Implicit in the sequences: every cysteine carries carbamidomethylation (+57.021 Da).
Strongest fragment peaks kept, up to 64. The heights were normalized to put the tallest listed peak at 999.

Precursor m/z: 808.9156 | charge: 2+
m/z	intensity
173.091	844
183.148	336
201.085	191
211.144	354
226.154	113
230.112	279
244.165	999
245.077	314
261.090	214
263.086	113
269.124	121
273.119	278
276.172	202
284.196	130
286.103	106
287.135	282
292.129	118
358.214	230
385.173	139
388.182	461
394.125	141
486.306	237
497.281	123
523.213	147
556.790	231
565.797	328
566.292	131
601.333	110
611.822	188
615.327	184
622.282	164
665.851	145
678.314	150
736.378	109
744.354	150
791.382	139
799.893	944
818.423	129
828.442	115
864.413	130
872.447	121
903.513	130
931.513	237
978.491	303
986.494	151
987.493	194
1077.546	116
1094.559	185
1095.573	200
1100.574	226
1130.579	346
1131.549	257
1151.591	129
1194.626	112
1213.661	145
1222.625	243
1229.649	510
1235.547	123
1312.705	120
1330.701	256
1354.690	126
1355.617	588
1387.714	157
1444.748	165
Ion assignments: 173.091 (y2), 230.112 (y3), 287.135 (y4), 388.182 (y5), 211.144 (b2), 358.214 (b3), 486.306 (b4), 1130.579 (b11), 565.797 (b11²⁺), 1229.649 (b12), 615.327 (b12²⁺), 1330.701 (b13), 665.851 (b13²⁺), 1387.714 (b14), 1444.748 (b15), 269.124 (y4-H2O), 556.790 (b11-H2O²⁺), 183.148 (a2), 273.119 (internal-TGGG)
Possible peptides:
- PLFKPSASTSNVTGGGP - high, 99%
Theoretical neutral mass: 1615.8206 Da
Mass error: -2.4 ppm
Intensity explained: 38%
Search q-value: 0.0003
Neutral mass: 1615.817 Da

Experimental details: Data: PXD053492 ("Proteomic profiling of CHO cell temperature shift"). Taxonomy: Cricetulus griseus. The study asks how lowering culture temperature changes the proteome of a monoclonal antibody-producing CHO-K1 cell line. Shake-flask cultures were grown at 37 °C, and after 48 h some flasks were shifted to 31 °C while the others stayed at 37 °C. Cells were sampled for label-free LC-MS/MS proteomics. Proteolytic enzyme: trypsin. Acquisition: HCD on Orbitrap Eclipse.